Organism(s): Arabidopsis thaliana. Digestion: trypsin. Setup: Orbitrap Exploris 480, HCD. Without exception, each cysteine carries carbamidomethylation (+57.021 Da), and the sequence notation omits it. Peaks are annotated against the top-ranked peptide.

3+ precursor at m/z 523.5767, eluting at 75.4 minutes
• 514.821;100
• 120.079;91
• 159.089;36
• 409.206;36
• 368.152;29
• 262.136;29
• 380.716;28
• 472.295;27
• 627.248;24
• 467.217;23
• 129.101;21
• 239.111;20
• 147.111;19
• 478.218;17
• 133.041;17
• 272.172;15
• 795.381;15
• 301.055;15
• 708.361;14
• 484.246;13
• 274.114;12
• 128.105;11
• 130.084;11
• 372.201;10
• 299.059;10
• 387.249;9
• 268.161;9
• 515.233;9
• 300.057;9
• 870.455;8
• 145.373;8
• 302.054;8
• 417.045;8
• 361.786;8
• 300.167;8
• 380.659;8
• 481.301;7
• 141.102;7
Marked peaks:
y1	147.111
y2	262.136
y3	409.206
y5	708.361
b2	239.111
b3	368.152
b4	467.217
b5	627.248
y1-H2O	129.101
y1-NH3	130.084
internal-WI-CO	272.172
internal-SW	274.114
internal-WI	300.167
immonium F	120.079
immonium C(cam)	133.041
immonium W	159.089
Best hit: THEVCFSWIFDK
Probability correct: 0.99
PTMs: only the fixed ones
Theoretical neutral mass: 1567.7129 Da
Share of listed intensity explained: 54%
Backbone bonds with an ion: 8 of 11
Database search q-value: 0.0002
Stretches of unproven order: T1-H2, F6-S7, W8-I9